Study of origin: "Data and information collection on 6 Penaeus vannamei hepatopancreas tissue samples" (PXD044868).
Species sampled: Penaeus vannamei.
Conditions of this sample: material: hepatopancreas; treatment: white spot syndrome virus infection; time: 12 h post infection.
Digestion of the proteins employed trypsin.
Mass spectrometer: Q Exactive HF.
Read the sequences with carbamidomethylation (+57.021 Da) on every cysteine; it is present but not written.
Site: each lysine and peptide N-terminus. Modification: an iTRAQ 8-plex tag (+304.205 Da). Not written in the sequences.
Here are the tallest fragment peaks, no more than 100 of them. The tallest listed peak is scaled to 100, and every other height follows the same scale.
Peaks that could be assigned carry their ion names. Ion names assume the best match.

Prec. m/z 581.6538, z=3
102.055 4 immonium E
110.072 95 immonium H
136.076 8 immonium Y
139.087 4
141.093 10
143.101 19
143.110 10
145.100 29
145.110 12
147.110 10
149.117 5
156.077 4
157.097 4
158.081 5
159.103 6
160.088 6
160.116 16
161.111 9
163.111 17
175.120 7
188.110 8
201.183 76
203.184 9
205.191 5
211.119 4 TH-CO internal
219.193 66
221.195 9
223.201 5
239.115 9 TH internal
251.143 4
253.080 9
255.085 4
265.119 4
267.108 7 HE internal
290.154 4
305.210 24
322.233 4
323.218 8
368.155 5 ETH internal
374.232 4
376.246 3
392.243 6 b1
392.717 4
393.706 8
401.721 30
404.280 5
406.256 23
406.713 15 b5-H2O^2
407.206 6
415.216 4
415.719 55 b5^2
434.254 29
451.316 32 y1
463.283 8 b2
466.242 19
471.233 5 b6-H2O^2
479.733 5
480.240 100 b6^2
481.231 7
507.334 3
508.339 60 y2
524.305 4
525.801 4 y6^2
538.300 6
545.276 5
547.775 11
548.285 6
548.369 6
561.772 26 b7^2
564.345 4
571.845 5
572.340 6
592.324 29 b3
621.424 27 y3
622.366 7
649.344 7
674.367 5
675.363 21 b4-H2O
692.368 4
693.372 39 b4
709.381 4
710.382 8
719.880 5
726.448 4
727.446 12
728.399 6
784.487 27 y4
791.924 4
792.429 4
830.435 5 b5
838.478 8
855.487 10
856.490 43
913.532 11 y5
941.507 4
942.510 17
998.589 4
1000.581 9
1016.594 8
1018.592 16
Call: SAETHEYIGK
Probability correct: 0.99
Chemical formula: C63[13C]14H123N19[15N]2O24; Calculated mass: 1741.9460 Da; Precursor error: -3.7 ppm; Bond coverage: 9 of 9; Protein match: Src substrate protein (C7M84_000659, A0A423TVW1); Position in protein: 92-101; Neutral mass: 1741.940 Da